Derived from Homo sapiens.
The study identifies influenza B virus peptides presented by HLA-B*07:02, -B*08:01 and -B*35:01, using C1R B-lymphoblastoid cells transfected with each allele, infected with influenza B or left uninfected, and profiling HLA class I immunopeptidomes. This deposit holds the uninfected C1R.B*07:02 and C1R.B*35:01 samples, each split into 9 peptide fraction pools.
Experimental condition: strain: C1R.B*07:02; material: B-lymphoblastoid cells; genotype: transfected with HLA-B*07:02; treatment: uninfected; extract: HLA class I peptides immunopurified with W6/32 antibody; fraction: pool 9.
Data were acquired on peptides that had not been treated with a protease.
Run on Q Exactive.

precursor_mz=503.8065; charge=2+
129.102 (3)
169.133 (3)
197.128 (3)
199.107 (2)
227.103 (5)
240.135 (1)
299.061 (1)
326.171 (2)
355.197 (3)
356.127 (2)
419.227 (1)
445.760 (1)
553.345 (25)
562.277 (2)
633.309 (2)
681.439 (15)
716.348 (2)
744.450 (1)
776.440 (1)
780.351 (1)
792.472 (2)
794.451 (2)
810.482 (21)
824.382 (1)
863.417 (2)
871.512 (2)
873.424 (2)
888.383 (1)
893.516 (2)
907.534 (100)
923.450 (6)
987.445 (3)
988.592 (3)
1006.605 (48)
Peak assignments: y5 (553.345); y6 (681.439); y7 (810.482); y8 (907.534); b2 (197.128); b3 (326.171); y7-H2O (792.472); y8-NH3²⁺ (445.760); a2 (169.133); p (1006.605); internal-PE-CO (199.107); internal-PE (227.103); internal-PEK (355.197)
Putative peptide: VPEKPRPAL - firm
Chemical formula: C46H79N13O12
Calculated mass: 1005.5971 Da
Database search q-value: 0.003
Protein match: YLP motif-containing protein 1 (YLPM1, P49750)
Location: 662-670
Organism: Homo sapiens
Neutral mass: 1005.598 Da